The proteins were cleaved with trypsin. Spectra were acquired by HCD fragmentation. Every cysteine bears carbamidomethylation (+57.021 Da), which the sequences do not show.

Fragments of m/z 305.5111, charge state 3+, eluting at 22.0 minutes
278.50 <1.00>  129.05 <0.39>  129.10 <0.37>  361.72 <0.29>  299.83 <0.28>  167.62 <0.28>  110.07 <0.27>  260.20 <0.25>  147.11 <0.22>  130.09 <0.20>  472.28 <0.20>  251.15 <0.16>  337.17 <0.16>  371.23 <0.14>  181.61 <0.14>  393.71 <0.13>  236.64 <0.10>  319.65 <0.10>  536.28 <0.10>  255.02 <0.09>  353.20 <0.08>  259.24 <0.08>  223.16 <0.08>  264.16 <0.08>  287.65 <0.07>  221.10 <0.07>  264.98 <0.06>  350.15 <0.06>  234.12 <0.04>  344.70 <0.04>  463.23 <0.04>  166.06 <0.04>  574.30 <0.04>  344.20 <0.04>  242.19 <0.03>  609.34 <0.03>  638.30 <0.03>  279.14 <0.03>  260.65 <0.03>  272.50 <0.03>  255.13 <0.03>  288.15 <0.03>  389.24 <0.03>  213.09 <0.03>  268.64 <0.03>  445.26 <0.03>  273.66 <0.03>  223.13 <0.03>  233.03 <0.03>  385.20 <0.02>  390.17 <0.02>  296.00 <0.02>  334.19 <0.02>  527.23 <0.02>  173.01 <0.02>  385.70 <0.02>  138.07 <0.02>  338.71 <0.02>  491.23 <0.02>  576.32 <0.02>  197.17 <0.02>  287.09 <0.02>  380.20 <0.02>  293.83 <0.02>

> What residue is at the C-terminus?
Lysine, symbol K.

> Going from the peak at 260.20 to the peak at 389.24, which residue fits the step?
Taking the difference yields 129.04, in agreement with glutamate (E), residue mass 129.04.

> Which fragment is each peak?
147.11 y1+ | 260.20 y2+ | 389.24 y3+ | 536.28 y4+ | 268.64 y4++ | 337.17 y5++ | 393.71 y6++ | 242.19 b2+ | 129.10 y1-H2O+ | 130.09 y1-NH3+ | 371.23 y3-H2O+ | 472.28 y4-CH4SO+ | 236.64 y4-CH4SO++ | 609.34 y5-CH4SO+ | 361.72 y6-CH4SO++ | 385.20 y6-NH3++ | 181.61 b3-NH3++ | 255.13 b4-NH3++ | 638.30 b5-NH3+ | 319.65 b5-NH3++ | 299.83 precursor-NH3+++ | 390.17 int M[Oxidation]EL | 527.23 int LHM[Oxidation]E | 110.07 H immonium

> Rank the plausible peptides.
KLHM[Oxidation]ELK
Probability correct: 0.99

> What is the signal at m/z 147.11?
m/z 147.11 is assigned as y1+, that is, the last residue (K), charge 1+.

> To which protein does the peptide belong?
Rho-associated protein kinase 2 (ROCK2, O75116), residues 1065 to 1071.

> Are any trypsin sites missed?
missed=1; after K1.